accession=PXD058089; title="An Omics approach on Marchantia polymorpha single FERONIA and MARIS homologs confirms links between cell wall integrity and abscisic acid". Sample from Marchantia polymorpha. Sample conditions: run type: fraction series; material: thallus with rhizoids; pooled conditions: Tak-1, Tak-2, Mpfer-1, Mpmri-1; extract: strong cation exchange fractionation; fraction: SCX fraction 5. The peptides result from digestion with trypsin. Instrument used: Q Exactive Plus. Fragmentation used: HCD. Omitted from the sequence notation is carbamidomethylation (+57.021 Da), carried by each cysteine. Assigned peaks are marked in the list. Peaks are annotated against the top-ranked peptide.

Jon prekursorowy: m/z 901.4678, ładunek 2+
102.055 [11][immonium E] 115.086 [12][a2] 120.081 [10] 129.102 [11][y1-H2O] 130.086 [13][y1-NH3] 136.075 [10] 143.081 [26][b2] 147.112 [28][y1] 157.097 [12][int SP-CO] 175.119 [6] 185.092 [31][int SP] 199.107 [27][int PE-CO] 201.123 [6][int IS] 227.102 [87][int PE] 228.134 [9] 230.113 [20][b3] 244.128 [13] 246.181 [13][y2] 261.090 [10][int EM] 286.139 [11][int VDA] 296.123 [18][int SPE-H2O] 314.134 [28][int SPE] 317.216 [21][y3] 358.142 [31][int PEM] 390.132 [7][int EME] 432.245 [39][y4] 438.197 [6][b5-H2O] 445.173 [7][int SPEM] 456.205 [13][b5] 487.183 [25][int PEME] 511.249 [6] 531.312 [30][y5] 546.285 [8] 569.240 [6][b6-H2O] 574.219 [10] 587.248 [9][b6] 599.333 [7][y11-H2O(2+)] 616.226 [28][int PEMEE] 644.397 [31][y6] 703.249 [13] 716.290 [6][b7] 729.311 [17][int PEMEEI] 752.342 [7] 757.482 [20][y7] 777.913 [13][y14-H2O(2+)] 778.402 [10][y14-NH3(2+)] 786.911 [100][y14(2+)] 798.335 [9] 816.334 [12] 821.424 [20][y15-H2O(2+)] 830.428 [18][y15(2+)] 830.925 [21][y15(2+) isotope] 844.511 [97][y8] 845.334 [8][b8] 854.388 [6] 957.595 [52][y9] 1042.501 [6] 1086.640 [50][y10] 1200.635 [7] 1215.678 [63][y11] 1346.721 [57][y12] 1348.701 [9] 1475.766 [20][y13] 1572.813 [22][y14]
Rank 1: AASPEMEEISLLVDAVK
Match probability: 99%
Other possibilities: none in contention
Modified residues: none | Molecular formula: C78H132N18O28S | Theoretical neutral mass: 1800.9179 Da | Intensity explained: 90% | Bond coverage: 15 of 16 | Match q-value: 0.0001 | From protein: G domain-containing protein (AXG93_509s1460, A0A176WAI1) | Location: 485-501